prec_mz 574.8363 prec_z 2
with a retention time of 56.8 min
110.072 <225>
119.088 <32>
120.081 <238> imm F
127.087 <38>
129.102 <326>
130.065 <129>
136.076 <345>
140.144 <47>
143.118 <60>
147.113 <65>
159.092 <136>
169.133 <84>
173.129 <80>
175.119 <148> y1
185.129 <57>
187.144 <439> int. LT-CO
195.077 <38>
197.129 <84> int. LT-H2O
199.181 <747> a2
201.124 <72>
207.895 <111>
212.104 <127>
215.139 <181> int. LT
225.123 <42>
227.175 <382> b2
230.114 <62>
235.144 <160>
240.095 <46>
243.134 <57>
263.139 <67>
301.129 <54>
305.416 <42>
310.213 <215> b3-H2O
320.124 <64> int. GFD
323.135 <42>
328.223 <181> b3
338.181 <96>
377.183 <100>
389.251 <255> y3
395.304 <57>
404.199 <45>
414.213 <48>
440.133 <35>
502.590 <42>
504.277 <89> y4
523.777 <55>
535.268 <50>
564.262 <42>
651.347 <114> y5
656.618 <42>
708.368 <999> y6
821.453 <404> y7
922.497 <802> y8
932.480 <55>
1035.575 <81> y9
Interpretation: LLTLGFDLTR (high, 99%)
Modified residues: none | Theoretical neutral mass: 1147.6601 Da | Precursor error: -1.8 ppm | Matched intensity: 63% | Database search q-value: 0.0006 | Neutral mass: 1147.658 Da

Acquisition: Protease: trypsin. How were the spectra acquired? On Q Exactive, using HCD.